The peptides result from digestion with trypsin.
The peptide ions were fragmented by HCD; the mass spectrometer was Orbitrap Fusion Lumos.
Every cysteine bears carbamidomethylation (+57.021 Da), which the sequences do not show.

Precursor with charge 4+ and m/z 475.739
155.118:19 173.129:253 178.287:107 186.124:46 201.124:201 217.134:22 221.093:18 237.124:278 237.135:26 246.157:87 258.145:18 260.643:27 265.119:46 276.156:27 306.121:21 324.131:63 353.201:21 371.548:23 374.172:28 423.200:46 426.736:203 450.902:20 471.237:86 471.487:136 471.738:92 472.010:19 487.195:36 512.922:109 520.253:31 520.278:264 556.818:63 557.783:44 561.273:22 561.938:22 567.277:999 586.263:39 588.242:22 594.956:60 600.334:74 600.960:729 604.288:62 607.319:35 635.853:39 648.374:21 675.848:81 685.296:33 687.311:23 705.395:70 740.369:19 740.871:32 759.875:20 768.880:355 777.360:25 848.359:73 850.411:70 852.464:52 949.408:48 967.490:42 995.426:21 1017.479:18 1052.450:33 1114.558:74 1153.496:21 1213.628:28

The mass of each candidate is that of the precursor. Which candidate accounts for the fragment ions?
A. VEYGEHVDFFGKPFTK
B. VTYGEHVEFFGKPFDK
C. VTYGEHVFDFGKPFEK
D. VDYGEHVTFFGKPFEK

C. Matched b and y fragment ions: 1 for A, 14 for B, 23 for C and 10 for D.

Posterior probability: 0.99
Assignments: [(173.13, "a2"), (186.12, "int. GK"), (201.12, "b2"), (221.09, "int. YG"), (237.12, "int. TY-28"), (237.14, "int. HV"), (258.15, "y2-18"), (260.64, "y4^2"), (265.12, "int. TY"), (276.16, "y2"), (306.12, "int. GEH-18"), (324.13, "int. GEH"), (353.20, "y6^2"), (374.17, "int. PFE"), (423.20, "int. GEHV"), (426.74, "y7^2"), (450.90, "y11^3"), (471.24, "precursor-18^4"), (471.49, "precursor-17^4"), (471.74, "precursor-17^4 13C"), (487.20, "int. YGEH"), (512.92, "y13^3"), (520.28, "y4"), (557.78, "y9^2"), (567.28, "y14^3"), (600.96, "y15^3"), (607.32, "y10^2"), (648.37, "y5"), (675.85, "y11^2"), (687.31, "b6"), (705.40, "y6"), (740.37, "y12^2"), (740.87, "y12^2 13C"), (759.88, "y13-18^2"), (768.88, "y13^2"), (850.41, "y14^2"), (852.46, "y7"), (967.49, "y8"), (1114.56, "y9"), (1213.63, "y10")]